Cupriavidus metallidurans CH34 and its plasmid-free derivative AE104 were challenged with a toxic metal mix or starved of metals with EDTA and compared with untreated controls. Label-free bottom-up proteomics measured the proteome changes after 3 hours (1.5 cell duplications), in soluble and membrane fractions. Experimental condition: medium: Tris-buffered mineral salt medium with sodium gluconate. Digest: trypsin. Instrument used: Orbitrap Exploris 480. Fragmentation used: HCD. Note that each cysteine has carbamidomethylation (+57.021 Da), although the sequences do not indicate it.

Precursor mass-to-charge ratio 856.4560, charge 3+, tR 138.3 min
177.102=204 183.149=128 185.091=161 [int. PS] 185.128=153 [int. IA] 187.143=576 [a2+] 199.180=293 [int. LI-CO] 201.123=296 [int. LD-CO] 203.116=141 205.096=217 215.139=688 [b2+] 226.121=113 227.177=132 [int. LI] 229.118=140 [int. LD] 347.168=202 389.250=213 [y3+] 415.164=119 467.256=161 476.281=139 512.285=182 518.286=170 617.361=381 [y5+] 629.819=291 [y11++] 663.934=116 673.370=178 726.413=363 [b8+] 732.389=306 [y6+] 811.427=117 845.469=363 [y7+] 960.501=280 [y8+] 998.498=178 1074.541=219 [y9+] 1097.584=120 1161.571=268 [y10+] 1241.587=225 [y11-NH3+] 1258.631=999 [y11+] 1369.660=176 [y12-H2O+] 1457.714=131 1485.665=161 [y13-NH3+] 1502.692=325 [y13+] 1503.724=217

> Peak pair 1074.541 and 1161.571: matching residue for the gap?
The separation is 87.030, consistent with serine (S) at residue mass 87.032.

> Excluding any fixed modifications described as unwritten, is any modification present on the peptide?
Modifications to report: none.

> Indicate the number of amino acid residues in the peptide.
Number of residues: 24.

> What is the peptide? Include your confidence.
TLIAGGNVLLLDEPSNDLDVETLR
ID confidence: 0.99
Competing matches: none

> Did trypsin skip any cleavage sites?
There are none.